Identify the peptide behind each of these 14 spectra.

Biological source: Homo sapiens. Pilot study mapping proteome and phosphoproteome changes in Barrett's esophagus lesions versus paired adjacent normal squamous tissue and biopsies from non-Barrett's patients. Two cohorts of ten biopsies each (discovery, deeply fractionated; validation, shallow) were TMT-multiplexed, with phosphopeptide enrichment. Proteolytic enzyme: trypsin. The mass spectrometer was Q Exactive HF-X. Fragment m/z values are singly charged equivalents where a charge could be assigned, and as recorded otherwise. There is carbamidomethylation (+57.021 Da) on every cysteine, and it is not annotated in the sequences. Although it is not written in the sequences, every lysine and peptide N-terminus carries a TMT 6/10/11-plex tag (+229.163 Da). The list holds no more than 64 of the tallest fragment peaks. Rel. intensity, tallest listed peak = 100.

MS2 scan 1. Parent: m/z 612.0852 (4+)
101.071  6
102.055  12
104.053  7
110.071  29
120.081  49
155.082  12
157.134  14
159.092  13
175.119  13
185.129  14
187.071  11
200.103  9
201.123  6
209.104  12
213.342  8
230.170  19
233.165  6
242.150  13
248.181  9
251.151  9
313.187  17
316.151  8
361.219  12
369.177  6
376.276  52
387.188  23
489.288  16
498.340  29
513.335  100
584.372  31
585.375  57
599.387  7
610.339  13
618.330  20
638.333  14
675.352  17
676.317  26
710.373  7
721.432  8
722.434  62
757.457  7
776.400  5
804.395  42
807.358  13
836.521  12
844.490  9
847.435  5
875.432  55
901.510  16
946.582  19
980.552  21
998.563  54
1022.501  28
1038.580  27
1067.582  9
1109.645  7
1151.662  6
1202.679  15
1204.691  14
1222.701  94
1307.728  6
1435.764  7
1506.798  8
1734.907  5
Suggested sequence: STAEGEAFIQALPGSGTTPLLR [firm, 99%]
Labelled peaks: 175.119 y_1 | 498.340 y_4 | 599.387 y_5 | 757.457 y_7 | 844.490 y_8 | 901.510 y_9 | 998.563 y_10 | 489.288 b_3 | 618.330 b_4 | 675.352 b_5 | 804.395 b_6 | 875.432 b_7 | 1022.501 b_8 | 980.552 y_10-H2O | 776.400 a_6 | 847.435 a_7 | 313.187 internal IQA | 101.071 Q immonium | 102.055 E immonium | 120.081 F immonium | 230.170 tag ion

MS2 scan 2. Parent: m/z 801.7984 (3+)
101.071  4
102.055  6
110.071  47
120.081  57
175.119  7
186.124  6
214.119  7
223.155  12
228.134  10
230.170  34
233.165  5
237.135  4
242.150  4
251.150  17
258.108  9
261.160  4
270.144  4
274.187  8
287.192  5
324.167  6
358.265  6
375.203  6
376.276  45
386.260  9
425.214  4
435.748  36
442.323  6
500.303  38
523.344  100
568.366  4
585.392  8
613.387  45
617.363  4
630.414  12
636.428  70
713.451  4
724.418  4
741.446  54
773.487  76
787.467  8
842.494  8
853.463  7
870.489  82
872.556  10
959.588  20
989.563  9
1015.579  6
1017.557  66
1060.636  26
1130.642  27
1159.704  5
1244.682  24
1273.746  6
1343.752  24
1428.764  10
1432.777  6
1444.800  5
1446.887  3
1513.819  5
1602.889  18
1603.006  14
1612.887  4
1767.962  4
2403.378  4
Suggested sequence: GVNLQEFLNVTSVHLFK [firm, 99%]
Labelled peaks: 376.276 y_1 | 523.344 y_2 | 636.428 y_3 | 773.487 y_4 | 872.556 y_5 | 959.588 y_6 | 1060.636 y_7 | 1159.704 y_8 | 1273.746 y_9 | 287.192 b_1 | 386.260 b_2 | 500.303 b_3 | 613.387 b_4 | 741.446 b_5 | 870.489 b_6 | 1017.557 b_7 | 1130.642 b_8 | 1244.682 b_9 | 1343.752 b_10 | 1444.800 b_11 | 1767.962 b_14 | 724.418 b_5-NH3 | 853.463 b_6-NH3 | 1513.819 b_12-H2O | 1612.887 b_13-H2O | 358.265 a_2 | 585.392 a_4 | 713.451 a_5 | 842.494 a_6 | 989.563 a_7 | 2403.378 precursor | 186.124 internal VN-CO | 214.119 internal VN | 223.155 internal HL-CO | 228.134 internal NL | 233.165 internal FL-CO | 237.135 internal VH | 242.150 internal LQ | 251.150 internal HL | 258.108 internal QE | 261.160 internal FL | 324.167 internal SVH | 375.203 internal FLN | 425.214 internal TSVH | 101.071 Q immonium | 102.055 E immonium | 110.071 H immonium | 120.081 F immonium | 230.170 tag ion

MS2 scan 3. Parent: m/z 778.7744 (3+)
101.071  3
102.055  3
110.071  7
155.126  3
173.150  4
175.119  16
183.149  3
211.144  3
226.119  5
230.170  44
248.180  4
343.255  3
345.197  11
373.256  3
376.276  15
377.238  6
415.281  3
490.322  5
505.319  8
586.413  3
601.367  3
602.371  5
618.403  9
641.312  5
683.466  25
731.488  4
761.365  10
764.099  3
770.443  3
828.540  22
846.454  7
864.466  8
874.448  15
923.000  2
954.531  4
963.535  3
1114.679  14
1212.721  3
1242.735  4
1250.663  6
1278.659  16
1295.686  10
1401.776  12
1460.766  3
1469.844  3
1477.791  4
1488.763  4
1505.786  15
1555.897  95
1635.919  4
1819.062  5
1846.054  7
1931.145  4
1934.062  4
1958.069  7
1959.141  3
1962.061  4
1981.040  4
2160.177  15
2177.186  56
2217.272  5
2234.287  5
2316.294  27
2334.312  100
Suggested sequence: FLGSTEVEQPKGTEVVR [good, 90%]
Labelled peaks: 175.119 y_1 | 373.256 y_3 | 1114.679 y_8 | 1242.735 y_9 | 923.000 y_15++ | 1958.069 y_16 | 377.238 b_1 | 490.322 b_2 | 864.466 b_6 | 963.535 b_7 | 1962.061 b_14 | 2160.177 b_16 | 846.454 b_6-H2O | 1934.062 a_14 | 2334.312 precursor | 101.071 Q immonium | 102.055 E immonium | 230.170 tag ion

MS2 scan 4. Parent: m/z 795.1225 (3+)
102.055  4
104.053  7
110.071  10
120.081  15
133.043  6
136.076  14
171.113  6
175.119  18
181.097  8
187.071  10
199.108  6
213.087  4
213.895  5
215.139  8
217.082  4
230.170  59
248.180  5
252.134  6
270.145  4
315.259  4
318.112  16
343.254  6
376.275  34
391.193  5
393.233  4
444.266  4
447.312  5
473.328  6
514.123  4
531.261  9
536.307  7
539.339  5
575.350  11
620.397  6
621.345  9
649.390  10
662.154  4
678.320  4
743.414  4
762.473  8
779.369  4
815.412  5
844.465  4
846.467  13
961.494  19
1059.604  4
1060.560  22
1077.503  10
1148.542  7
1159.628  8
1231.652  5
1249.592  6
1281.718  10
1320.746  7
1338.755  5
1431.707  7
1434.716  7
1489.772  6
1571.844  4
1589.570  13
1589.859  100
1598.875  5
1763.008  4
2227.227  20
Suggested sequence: YLDFKVTEGSFVYK [good, 90%]
Labelled peaks: 376.275 y_1 | 539.339 y_2 | 1159.628 y_8 | 1763.008 y_11 | 393.233 b_1 | 621.345 b_3 | 1598.875 b_10 | 620.397 y_3-H2O | 102.055 E immonium | 120.081 F immonium | 136.076 Y immonium | 230.170 tag ion

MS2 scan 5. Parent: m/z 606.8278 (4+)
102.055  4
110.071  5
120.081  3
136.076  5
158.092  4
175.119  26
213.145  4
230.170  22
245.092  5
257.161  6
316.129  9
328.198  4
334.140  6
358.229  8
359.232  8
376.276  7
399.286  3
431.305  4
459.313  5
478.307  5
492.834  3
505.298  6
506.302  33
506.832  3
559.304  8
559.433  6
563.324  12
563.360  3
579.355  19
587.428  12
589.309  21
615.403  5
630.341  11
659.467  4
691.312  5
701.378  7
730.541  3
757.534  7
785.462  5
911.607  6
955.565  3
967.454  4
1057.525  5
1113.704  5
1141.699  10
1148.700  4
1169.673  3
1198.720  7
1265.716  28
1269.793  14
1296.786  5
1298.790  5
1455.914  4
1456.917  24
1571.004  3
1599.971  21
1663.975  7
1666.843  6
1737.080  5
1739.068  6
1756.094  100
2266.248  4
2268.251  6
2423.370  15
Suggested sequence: NTNAAEESLPEIQKEHR [good, 90%]
Labelled peaks: 175.119 y_1 | 1265.716 y_8 | 559.304 b_3 | 630.341 b_4 | 701.378 b_5 | 158.092 y_1-NH3 | 102.055 E immonium | 110.071 H immonium | 230.170 tag ion

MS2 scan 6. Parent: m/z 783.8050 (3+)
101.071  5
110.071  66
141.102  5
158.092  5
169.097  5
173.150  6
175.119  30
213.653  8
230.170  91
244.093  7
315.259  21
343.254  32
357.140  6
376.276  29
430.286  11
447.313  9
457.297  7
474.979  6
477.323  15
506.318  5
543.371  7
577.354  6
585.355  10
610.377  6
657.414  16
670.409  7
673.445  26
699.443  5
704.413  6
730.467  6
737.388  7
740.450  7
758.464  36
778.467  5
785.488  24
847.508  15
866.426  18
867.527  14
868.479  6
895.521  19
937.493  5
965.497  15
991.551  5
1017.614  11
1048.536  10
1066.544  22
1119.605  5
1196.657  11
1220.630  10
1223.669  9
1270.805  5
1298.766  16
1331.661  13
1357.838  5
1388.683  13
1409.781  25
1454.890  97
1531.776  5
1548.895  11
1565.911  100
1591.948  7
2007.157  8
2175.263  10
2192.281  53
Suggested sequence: LSINTHPSQKPLSITVR [firm, 99%]
Labelled peaks: 175.119 y_1 | 785.488 y_7 | 1270.805 y_9 | 1357.838 y_10 | 1454.890 y_11 | 1591.948 y_12 | 2007.157 y_16 | 343.254 b_1 | 430.286 b_2 | 543.371 b_3 | 657.414 b_4 | 758.464 b_5 | 895.521 b_6 | 158.092 y_1-NH3 | 740.450 b_5-H2O | 315.259 a_1 | 730.467 a_5 | 867.527 a_6 | 670.409 internal PSQK | 101.071 Q immonium | 110.071 H immonium | 230.170 tag ion

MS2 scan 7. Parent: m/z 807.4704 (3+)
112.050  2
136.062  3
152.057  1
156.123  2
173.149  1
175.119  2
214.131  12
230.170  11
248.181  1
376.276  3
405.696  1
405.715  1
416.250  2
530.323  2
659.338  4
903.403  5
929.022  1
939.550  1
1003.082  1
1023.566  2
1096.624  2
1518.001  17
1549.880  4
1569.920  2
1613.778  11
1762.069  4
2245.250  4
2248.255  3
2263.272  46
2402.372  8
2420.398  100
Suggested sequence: WQDEDGKKQLEK [good, 90%]
Labelled peaks: 376.276 y_1 | 1518.001 y_7 | 1762.069 y_9 | 1003.082 y_11++ | 416.250 b_1 | 659.338 b_3 | 903.403 b_5 | 2420.398 precursor | 230.170 tag ion

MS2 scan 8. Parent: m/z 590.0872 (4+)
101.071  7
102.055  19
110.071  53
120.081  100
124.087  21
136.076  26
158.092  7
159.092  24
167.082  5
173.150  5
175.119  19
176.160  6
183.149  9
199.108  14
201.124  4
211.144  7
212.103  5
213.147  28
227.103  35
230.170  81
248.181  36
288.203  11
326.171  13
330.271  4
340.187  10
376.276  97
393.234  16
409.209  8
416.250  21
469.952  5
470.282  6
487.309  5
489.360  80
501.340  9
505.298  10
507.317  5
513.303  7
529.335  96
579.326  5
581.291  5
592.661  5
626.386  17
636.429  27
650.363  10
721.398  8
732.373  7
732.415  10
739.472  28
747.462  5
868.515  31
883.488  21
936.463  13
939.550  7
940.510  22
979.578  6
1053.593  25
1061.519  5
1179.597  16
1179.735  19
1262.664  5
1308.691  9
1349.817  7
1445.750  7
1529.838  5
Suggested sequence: WLPLEANPEVTNQFLK [firm, 99%]
Labelled peaks: 376.276 y_1 | 489.360 y_2 | 636.429 y_3 | 979.578 y_6 | 416.250 b_1 | 529.335 b_2 | 626.386 b_3 | 739.472 b_4 | 868.515 b_5 | 939.550 b_6 | 1053.593 b_7 | 747.462 y_4-NH3 | 1262.664 b_9-NH3 | 501.340 a_2 | 183.149 internal LP-CO | 199.108 internal PE-CO | 201.124 internal VT | 211.144 internal LP | 212.103 internal NP | 227.103 internal PE | 326.171 internal PEV | 340.187 internal PLE | 101.071 Q immonium | 102.055 E immonium | 120.081 F immonium | 159.092 W immonium | 230.170 tag ion

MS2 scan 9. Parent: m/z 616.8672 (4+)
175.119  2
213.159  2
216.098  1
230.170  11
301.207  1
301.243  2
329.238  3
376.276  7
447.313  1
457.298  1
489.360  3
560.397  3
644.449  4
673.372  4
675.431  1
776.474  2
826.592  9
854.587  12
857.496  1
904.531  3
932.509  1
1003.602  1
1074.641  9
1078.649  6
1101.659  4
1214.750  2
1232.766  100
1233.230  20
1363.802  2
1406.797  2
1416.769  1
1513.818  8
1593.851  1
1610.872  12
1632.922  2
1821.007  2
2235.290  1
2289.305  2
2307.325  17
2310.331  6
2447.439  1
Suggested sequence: GKPLPPGEEERNNVLK [good, 90%]
Labelled peaks: 376.276 y_1 | 489.360 y_2 | 1101.659 y_7 | 1416.769 y_10 | 1513.818 y_11 | 1610.872 y_12 | 1821.007 y_14 | 644.449 b_2 | 854.587 b_4 | 1363.802 b_9 | 1593.851 y_12-NH3 | 826.592 a_4 | 230.170 tag ion

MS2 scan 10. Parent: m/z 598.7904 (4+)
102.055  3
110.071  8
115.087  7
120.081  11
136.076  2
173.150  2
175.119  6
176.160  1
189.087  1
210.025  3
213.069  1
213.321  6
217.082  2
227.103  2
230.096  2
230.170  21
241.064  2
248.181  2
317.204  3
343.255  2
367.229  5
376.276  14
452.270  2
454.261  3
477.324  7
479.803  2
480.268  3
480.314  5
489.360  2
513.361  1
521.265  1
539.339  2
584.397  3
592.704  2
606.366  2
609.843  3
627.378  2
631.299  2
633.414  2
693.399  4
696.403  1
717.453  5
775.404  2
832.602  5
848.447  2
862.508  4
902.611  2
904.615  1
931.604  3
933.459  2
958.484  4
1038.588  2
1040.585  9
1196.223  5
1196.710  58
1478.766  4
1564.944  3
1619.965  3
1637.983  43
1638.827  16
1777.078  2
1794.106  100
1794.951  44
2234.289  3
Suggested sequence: HIFSEDTSDFSGM(ox)SETK [good, 90%]
Labelled peaks: 376.276 y_1 | 477.324 y_2 | 606.366 y_3 | 693.399 y_4 | 367.229 b_1 | 480.314 b_2 | 627.378 b_3 | 958.484 b_6 | 631.299 b_9++ | 696.403 b_4-H2O | 521.265 b_7-H2O++ | 102.055 E immonium | 110.071 H immonium | 120.081 F immonium | 230.170 tag ion

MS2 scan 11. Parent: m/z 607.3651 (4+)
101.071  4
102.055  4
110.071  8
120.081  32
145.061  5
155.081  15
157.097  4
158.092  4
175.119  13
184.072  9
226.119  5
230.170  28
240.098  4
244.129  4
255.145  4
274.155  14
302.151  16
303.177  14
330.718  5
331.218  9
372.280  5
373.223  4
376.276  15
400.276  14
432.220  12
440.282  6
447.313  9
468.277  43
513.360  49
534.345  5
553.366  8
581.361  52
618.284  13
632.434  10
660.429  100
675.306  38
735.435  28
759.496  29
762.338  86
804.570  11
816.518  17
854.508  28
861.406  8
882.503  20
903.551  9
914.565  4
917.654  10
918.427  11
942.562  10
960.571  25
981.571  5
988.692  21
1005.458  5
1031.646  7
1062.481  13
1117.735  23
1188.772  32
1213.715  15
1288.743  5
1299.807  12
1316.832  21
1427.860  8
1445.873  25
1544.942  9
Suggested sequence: THLPGFVEQAEALKAK [firm, 99%]
Labelled peaks: 376.276 y_1 | 447.313 y_2 | 804.570 y_3 | 917.654 y_4 | 988.692 y_5 | 1117.735 y_6 | 1188.772 y_7 | 1316.832 y_8 | 1445.873 y_9 | 1544.942 y_10 | 331.218 b_1 | 468.277 b_2 | 581.361 b_3 | 735.435 b_5 | 882.503 b_6 | 981.571 b_7 | 1299.807 y_8-NH3 | 1427.860 y_9-H2O | 440.282 a_2 | 553.366 a_3 | 854.508 a_6 | 1213.715 precursor++ | 302.151 internal PGF | 101.071 Q immonium | 102.055 E immonium | 110.071 H immonium | 120.081 F immonium | 230.170 tag ion

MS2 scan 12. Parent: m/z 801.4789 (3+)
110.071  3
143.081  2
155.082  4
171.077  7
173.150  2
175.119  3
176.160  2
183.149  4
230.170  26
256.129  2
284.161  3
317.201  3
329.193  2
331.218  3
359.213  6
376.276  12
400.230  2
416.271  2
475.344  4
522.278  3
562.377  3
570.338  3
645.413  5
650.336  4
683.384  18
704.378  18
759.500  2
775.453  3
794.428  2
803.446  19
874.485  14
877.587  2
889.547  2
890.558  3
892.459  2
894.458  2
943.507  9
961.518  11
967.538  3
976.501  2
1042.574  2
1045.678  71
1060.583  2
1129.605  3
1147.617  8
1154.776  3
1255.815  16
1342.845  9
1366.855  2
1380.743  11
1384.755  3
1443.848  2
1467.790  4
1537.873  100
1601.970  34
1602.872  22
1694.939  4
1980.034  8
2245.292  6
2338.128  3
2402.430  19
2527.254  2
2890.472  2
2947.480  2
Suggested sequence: SVSSNVASVSPIPAGSKK [firm, 99%]
Labelled peaks: 376.276 y_1 | 877.587 y_4 | 1045.678 y_6 | 1255.815 y_8 | 1342.845 y_9 | 317.201 b_1 | 416.271 b_2 | 704.378 b_5 | 803.446 b_6 | 874.485 b_7 | 961.518 b_8 | 1060.583 b_9 | 1147.617 b_10 | 943.507 b_8-H2O | 1042.574 b_9-H2O | 1129.605 b_10-H2O | 775.453 a_6 | 2402.430 precursor | 284.161 internal VSP | 230.170 tag ion

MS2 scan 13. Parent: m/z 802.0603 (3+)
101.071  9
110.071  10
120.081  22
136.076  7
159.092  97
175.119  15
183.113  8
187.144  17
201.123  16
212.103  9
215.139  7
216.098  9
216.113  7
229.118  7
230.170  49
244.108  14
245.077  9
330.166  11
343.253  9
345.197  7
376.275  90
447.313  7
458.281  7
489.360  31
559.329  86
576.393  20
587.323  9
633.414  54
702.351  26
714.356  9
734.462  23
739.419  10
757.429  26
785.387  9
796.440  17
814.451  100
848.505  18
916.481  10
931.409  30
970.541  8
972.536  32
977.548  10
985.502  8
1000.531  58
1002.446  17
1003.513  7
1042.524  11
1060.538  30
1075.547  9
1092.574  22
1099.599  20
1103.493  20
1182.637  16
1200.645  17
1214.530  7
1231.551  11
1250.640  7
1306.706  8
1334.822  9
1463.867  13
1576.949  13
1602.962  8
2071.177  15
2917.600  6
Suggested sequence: DIEDTLSGIQTAGCGSTFFR [firm, 99%]
Labelled peaks: 175.119 y_1 | 714.356 y_6 | 931.409 y_8 | 1002.446 y_9 | 1103.493 y_10 | 1231.551 y_11 | 345.197 b_1 | 458.281 b_2 | 587.323 b_3 | 702.351 b_4 | 916.481 b_6 | 1003.513 b_7 | 1060.538 b_8 | 1214.530 y_11-NH3 | 785.387 b_5-H2O | 985.502 b_7-H2O | 1042.524 b_8-H2O | 559.329 a_3 | 330.166 internal DTL | 101.071 Q immonium | 120.081 F immonium | 230.170 tag ion

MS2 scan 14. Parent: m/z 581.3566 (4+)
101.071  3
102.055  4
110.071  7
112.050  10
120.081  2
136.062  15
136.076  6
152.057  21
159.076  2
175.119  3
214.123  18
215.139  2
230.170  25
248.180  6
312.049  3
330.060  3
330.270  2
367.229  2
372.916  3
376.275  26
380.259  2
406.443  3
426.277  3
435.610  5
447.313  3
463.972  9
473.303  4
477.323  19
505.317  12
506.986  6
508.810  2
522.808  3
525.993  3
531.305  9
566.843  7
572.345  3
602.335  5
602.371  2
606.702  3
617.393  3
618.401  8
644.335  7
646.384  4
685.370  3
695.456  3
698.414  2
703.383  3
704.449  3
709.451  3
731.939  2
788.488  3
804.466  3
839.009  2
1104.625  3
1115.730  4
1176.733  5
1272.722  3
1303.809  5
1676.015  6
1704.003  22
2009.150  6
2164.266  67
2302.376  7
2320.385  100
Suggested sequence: GKKDTSITGELEK [good, 90%]
Labelled peaks: 376.275 y_1 | 505.317 y_2 | 618.401 y_3 | 804.466 y_5 | 372.916 b_4+++ | 435.610 b_6+++ | 709.451 b_7++ | 473.303 b_7+++ | 506.986 b_8+++ | 788.488 b_9++ | 525.993 b_9+++ | 606.702 b_11+++ | 102.055 E immonium | 230.170 tag ion